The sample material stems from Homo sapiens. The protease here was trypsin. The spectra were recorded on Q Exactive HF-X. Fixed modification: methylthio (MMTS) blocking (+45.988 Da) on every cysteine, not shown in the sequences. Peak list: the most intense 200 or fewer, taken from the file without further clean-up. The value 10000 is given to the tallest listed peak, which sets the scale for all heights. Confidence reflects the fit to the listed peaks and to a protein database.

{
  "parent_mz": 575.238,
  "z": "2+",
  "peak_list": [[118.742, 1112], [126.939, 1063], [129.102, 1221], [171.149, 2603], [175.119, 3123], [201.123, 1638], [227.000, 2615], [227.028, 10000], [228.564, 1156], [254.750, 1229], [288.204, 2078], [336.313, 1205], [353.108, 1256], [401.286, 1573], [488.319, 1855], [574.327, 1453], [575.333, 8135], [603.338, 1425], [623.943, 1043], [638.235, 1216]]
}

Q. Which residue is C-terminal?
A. That is arginine (R).

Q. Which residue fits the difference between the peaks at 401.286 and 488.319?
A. The two peaks differ by 87.033; this matches serine (S), residue mass 87.032.

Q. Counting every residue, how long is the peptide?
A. Its length is 10 residues.

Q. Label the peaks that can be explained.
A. y1 (175.119) | y2 (288.204) | y3 (401.286) | y4 (488.319) | y5 (603.338)

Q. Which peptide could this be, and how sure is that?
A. {"(pyro)-QGDNCDSIIR": "near certain"}

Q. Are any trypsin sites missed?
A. Count: 0.

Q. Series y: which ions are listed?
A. y1, y2, y3, y4 and y5.

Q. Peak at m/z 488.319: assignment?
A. m/z 488.319: y4, the last 4 residues (SIIR), charge 1+.